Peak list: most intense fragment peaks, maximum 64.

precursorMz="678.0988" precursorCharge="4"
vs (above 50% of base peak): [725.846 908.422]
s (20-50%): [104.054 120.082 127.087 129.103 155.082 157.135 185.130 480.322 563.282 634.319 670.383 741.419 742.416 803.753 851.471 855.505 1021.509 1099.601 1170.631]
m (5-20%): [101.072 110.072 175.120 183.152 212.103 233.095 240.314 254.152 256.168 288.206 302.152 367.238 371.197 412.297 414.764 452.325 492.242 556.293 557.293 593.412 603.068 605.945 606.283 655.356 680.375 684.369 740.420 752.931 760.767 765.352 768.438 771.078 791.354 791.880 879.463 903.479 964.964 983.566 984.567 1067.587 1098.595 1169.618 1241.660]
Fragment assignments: 175.120 y1; 725.846 y12++; 791.354 y13++; 908.422 y15++; 605.945 y15+++; 964.964 y16++; 1021.509 y17++; 155.082 b2; 302.152 b3; 127.087 a2; 254.152 PGV internal; 367.238 PGVI internal; 480.322 PGVIL internal; 104.054 imm(M); 110.072 imm(H); 120.082 imm(F); 606.283 y15+++ M+1
Matches:
1. GPFPGVILIPHMPGWDEFSRETAR 90%
PTMs: none; Calculated mass: 2708.3533 Da; Precursor mass error: +4.7 ppm; Intensity explained: 39%; Backbone bonds with an ion: 8 of 23; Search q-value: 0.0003; From protein: Alpha/Beta hydrolase fold (DEACI_1081, A0A8S0W285); Neutral mass: 2708.366 Da
Probably co-isolated: IGKIVVAYDKTGKPITTHDLEVDGAMAAWMR, 5+, precursor 678.16. Ions: 412.297 b4; 492.242 y3; 563.282 y4; 634.319 y5

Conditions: Sample organism: Acididesulfobacillus acetoxydans. Recorded for this sample: strain: DSM 29876; material: cells; medium: anoxic basal medium with glycerol and yeast extract; time: mid-exponential phase; treatment: sulfate as electron acceptor (20 mM sulfate). Proteolytic enzyme: trypsin. These are HCD spectra acquired on Orbitrap Exploris 480.